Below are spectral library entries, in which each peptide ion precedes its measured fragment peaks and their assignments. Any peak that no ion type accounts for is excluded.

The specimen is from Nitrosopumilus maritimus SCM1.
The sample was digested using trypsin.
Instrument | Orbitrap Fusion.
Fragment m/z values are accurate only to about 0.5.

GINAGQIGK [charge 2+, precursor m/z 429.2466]
129.17 16 y1-H2O+
143.20 100 a2+
147.15 5 y1+
171.12 15 b2+
186.12 16 y2-H2O+
204.19 18 y2+
257.17 6 a3+
267.23 7 b3-H2O+
285.21 8 b3+
299.22 3 y3-H2O+
317.28 16 y3+
356.26 3 b4+
445.34 2 y4+
484.29 6 y5-H2O+
502.33 23 y5+
503.34 6 y5+ iso1
523.29 2 b6-H2O+
573.40 18 y6+
574.34 5 y6+ iso1
670.39 15 y7-NH3+
671.33 4 y7-NH3+ iso1
687.42 43 y7+
688.40 16 y7+ iso1
ID confidence: 0.99